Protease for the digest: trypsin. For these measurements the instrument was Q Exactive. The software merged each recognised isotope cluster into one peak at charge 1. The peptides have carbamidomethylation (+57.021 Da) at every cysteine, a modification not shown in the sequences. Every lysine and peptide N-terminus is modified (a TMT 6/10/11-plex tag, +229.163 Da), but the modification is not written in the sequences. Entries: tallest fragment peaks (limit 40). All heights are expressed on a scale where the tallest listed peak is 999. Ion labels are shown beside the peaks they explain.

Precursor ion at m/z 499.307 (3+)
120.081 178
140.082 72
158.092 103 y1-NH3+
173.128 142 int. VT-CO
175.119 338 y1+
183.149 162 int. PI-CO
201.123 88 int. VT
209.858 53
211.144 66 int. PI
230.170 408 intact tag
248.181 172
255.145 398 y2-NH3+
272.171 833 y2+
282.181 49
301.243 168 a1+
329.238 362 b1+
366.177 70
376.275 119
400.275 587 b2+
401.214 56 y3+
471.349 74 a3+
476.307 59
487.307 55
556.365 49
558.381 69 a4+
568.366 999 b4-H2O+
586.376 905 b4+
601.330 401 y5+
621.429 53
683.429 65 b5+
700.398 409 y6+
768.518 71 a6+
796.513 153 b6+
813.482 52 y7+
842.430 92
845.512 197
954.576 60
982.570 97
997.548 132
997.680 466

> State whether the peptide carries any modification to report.
No, nothing to report.

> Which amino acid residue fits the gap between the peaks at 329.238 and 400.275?
The distance between the peaks is 71.037, which fits the residue mass of alanine (A), 71.037.

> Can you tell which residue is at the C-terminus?
R, that is, arginine.

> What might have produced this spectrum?
VAVSPIVTVEPR [99%]

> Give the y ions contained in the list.
y1, y2, y3, y5, y6 and y7.

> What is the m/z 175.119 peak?
The ion y1+ gives the peak at m/z 175.119; it corresponds to the last residue (R), charge 1+.

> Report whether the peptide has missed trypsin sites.
No site was missed.

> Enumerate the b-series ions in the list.
b1, b2, b4, b5 and b6.